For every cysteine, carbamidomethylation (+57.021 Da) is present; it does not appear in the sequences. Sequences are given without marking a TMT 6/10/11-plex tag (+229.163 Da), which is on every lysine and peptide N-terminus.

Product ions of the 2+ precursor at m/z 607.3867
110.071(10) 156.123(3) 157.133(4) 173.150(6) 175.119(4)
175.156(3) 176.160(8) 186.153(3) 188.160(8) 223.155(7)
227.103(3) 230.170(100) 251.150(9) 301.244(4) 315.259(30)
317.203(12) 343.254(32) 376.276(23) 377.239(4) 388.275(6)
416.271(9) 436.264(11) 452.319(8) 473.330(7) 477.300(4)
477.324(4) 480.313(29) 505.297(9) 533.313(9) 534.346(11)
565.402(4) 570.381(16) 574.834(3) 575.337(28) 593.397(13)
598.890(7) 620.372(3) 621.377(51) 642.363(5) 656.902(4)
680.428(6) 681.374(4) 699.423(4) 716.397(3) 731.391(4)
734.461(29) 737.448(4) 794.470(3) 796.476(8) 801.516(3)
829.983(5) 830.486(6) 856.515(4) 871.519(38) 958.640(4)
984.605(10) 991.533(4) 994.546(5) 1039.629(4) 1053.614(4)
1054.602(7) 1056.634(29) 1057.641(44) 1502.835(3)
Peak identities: 110.071 is imm H, 223.155 is int HL-CO, 230.170 is intact tag, 251.150 is int HL, 315.259 is a1+, 343.254 is b1+, 376.276 is y1+, 436.264 is y6++, 452.319 is a2+, 477.324 is y2+, 480.313 is b2+, 534.346 is y3+, 565.402 is a3+, 593.397 is b3+, 621.377 is y4+, 680.428 is b4+, 734.461 is y5+, 737.448 is b5+, 871.519 is y6+
Proposed sequence: IHLSGTK
Certainty: confident, 99%
Formula: C49[13C]8H98N12[15N]2O14; Explained intensity: 56%; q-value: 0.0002; Protein: Sulfate adenylyltransferase (sat, Q31RJ2); Protein positions: 352-358; Precursor neutral mass: 1212.759 Da

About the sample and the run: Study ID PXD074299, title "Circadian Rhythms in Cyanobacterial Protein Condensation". The sample was prepared from Synechococcus elongatus PCC 7942 = FACHB-805. Pellet and supernatant proteins chloroform-methanol extracted, trypsin digested, TMT labelled and fractionated; nano C18 Reprosil column, 180 min ACN gradient, Orbitrap Fusion Lumos DDA top20 HCD. The sample: strain: PCC 7942; time: dusk; extract: insoluble pellet fraction. Digestion: trypsin. Spectra were recorded on Orbitrap Fusion Lumos using HCD fragmentation.